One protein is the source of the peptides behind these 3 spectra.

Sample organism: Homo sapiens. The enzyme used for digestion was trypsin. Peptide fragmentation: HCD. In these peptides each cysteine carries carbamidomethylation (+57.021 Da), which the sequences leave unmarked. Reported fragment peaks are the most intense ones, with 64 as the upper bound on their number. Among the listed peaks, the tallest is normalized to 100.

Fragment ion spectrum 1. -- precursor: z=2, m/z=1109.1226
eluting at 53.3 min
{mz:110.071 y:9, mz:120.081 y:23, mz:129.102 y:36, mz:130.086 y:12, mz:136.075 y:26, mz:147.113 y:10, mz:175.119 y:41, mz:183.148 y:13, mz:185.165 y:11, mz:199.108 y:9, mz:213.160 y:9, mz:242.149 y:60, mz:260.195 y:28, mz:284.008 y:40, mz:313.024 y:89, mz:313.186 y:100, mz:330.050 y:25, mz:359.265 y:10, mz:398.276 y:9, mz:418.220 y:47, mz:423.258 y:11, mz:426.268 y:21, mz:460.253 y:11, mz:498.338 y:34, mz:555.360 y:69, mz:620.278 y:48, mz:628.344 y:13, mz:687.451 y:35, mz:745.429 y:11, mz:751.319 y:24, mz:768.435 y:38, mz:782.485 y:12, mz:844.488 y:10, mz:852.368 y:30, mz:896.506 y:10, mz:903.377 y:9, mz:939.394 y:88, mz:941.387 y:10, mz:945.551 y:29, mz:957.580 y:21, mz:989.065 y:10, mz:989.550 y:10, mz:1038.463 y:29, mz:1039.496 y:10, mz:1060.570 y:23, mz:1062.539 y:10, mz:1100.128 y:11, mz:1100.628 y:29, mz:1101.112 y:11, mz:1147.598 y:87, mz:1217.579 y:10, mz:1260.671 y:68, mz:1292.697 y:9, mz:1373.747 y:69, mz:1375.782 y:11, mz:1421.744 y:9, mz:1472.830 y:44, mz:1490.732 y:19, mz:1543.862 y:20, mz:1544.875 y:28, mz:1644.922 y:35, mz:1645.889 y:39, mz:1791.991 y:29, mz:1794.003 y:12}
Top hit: LQALFTAVLLSEEDRATVLK, 99%
Fragment assignments:
120.081	imm. F
129.102	y_1-H2O
130.086	y_1-NH3
147.113	y_1
185.165	int. VL-CO
213.160	int. VL
242.149	b_2
260.195	y_2
313.186	b_3
359.265	y_3
398.276	a_4
426.268	b_4
460.253	int. QALF
687.451	y_6
745.429	b_7
844.488	b_8
896.506	y_16++
957.580	b_9
1060.570	y_9
1100.128	p-H2O++
1100.628	p-NH3++
1147.598	y_10
1260.671	y_11
1373.747	y_12
1472.830	y_13
1543.862	y_14
1544.875	y_14 M+1
1644.922	y_15
1791.991	y_16

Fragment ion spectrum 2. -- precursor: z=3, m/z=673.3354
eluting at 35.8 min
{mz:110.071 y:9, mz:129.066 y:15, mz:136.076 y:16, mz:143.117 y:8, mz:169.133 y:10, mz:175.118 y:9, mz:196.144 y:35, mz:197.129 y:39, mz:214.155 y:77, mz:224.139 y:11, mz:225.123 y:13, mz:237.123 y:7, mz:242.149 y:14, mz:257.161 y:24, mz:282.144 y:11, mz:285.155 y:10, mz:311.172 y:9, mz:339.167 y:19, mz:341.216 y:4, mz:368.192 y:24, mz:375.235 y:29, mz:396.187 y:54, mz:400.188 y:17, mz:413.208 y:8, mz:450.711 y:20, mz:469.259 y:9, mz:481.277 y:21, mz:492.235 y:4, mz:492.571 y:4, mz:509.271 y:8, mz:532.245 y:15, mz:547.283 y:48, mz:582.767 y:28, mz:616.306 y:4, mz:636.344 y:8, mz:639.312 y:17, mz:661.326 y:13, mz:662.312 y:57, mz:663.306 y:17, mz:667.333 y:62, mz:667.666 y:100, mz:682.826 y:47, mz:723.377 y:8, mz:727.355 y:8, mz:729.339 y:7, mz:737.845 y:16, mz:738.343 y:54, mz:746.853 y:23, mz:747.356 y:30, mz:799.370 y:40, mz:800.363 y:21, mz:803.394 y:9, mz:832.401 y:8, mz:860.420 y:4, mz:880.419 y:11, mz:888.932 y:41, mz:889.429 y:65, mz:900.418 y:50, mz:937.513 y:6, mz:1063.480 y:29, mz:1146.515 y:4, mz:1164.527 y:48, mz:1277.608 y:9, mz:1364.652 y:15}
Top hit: QIGGGIQSITYTHN[Deamidated]GDISR, 99%
Fragment assignments:
110.071	imm. H
136.076	imm. Y
175.118	y_1
214.155	a_2
224.139	b_2-H2O
225.123	b_2-NH3
237.123	y_4-NH3++
242.149	b_2
282.144	b_3-NH3
285.155	int. IGGG
339.167	b_4-NH3
375.235	y_3
396.187	b_5-NH3
400.188	y_7++
450.711	y_8++
509.271	b_6-NH3
532.245	y_9++
547.283	y_5
582.767	y_10++
636.344	b_7-H2O
639.312	y_11++
662.312	y_6
667.333	p-H2O+++
667.666	p-NH3+++
682.826	y_12++
723.377	b_8-H2O
727.355	b_14-H2O++
737.845	y_13-H2O++
738.343	y_13-NH3++
746.853	y_13++
747.356	y_13++ M+1
799.370	y_7
803.394	y_14++
860.420	y_16++
880.419	y_17-NH3++
888.932	y_17++
889.429	y_17++ M+1
900.418	y_8
937.513	b_10-H2O
1063.480	y_9
1146.515	y_10-H2O
1164.527	y_10
1277.608	y_11
1364.652	y_12

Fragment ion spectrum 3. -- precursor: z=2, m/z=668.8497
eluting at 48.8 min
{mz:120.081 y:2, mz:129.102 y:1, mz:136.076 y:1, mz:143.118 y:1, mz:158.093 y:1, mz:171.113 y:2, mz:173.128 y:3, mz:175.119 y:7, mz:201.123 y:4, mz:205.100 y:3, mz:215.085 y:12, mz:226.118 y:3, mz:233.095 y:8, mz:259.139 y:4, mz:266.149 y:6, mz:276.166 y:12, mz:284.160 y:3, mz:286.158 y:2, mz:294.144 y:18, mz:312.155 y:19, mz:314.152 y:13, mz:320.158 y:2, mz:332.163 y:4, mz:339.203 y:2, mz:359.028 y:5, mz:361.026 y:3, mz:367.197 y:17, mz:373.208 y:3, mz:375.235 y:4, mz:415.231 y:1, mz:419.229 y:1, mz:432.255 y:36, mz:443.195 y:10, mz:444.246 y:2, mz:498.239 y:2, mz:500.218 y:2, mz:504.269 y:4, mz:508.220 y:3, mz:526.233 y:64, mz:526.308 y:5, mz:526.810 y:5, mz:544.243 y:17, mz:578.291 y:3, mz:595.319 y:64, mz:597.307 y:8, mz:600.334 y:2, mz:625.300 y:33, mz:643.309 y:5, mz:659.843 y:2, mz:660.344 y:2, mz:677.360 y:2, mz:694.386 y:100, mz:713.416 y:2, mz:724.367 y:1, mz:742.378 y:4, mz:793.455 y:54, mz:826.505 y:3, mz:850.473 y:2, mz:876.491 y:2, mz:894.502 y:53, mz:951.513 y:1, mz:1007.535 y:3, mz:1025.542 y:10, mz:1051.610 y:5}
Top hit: [Gln->pyro-Glu]-QTVMTVVYGVTR, 99%
Fragment assignments:
136.076	imm. Y
158.093	y_1-NH3
173.128	int. TV-CO
175.119	y_1
201.123	int. TV
205.100	int. MT-CO
215.085	int. MT-H2O
233.095	int. MT
259.139	y_2-NH3
276.166	y_2
284.160	a_3
294.144	b_3-H2O
312.155	b_3
314.152	int. TVM-H2O
320.158	int. VYG
332.163	int. TVM
375.235	y_3
415.231	y_4-NH3
419.229	int. VVYG
432.255	y_4
443.195	b_4
504.269	y_9-H2O++
526.233	b_5-H2O
544.243	b_5
578.291	y_5-NH3
595.319	y_5
625.300	b_6-H2O
643.309	b_6
659.843	p-H2O++
660.344	p-H2O++ M+1
677.360	y_6-NH3
694.386	y_6
724.367	b_7-H2O
742.378	b_7
793.455	y_7
876.491	y_8-H2O
894.502	y_8
1007.535	y_9-H2O
1025.542	y_9

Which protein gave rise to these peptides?
DNA-directed RNA polymerase, mitochondrial (POLRMT, O00411).

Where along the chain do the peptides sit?
LQALFTAVLLSEEDRATVLK (330-349), QTVMTVVYGVTR (992-1003), QIGGGIQSITYTHNGDISR (1090-1108).

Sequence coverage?
Coverage: 51 of 1230 residues, 4%.